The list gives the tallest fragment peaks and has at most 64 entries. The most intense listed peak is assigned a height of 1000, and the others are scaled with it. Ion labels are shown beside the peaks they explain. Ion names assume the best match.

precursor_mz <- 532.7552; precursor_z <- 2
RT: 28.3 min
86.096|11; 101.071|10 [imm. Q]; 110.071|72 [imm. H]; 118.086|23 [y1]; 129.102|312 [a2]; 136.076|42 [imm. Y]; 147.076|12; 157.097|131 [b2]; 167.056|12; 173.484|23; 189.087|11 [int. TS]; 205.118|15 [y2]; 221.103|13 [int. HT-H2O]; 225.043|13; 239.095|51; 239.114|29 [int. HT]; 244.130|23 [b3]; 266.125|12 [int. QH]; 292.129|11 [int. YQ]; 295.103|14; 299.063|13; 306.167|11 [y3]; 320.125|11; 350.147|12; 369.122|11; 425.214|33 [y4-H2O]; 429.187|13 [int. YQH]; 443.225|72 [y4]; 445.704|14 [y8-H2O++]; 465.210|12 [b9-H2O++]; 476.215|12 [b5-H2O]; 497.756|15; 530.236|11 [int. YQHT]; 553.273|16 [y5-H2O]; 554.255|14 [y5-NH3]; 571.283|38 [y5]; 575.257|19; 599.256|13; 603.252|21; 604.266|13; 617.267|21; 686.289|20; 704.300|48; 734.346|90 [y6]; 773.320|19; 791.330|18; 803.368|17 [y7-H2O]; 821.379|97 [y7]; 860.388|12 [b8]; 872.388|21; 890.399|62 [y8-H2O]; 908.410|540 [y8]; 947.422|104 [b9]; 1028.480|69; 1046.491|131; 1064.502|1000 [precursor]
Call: GVSSYQHTSV
Match probability: 99%
Other candidates: none found
PTMs: none
Chemical formula: C45H69N13O17
Monoisotopic mass: 1063.4934 Da
Cleavages seen: 8 of 9
From protein: Exportin-T (XPOT, O43592)
Location: 489-498
Organism: Homo sapiens
Measured neutral mass: 1063.496 Da
Stretches of unproven order: G1-V2

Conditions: Taxonomy: Homo sapiens. The sample: run type: fraction series; strain: SK-N-MC expressing HLA-A*02:01; material: cells; health: Ewing sarcoma; treatment: untreated; extract: HLA class I peptides (bb7.2 immunoprecipitation); fraction: 10. The spectra come from peptides that were not subjected to protease digestion. The instrument in this experiment was Orbitrap Fusion.